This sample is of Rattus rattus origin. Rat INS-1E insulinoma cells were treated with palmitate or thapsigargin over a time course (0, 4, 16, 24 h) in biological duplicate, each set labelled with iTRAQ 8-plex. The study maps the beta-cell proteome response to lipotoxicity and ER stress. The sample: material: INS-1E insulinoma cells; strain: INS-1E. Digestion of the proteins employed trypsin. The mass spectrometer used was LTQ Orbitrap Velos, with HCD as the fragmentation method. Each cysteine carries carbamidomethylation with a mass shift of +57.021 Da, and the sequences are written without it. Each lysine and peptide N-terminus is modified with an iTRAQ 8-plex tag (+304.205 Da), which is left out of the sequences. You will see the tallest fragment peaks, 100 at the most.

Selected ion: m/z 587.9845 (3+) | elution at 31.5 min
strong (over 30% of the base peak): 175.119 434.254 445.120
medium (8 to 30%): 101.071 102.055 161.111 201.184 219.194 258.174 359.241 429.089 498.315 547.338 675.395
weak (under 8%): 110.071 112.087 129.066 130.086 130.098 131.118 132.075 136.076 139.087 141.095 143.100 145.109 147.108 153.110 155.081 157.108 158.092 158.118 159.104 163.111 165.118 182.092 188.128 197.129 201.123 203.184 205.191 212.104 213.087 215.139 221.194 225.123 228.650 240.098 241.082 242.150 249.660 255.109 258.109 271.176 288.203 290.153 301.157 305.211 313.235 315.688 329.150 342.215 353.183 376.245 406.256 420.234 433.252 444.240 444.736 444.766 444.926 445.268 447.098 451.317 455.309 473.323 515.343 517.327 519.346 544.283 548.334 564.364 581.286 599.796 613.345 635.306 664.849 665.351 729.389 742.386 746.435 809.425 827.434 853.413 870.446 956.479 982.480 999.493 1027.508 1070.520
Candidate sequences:
#1 ELQAEQEDRALR: 0.99
Chemical formula: C66[13C]7H124N23[15N]O26
Calculated monoisotopic mass: 1760.9324 Da
Mass error: -0.4 ppm
Matched intensity: 45%
Backbone bonds with an ion: 10 of 11
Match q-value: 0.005
Neutral mass: 1760.932 Da
Peaks accounted for:
101.071 imm. Q
102.055 imm. E
112.087 imm. R-NH3
157.108 y1-H2O
158.092 y1-NH3
175.119 y1
249.660 y4-NH3++
258.174 y4++
271.176 y2-NH3
288.203 y2
305.211 whole tag
315.688 y5++
329.150 int. QAE
342.215 y3-NH3
359.241 y3
406.256 a1
434.254 b1
444.240 y7++
444.736 y7++ isotope
498.315 y4-NH3
515.343 y4
519.346 a2
544.283 y9++
547.338 b2
548.334 b2 isotope
599.796 y10-NH3++
613.345 y5-NH3
664.849 y11++
665.351 y11++ isotope
675.395 b3
742.386 y6-NH3
746.435 b4
870.446 y7-NH3
999.493 y8-NH3
1070.520 y9-NH3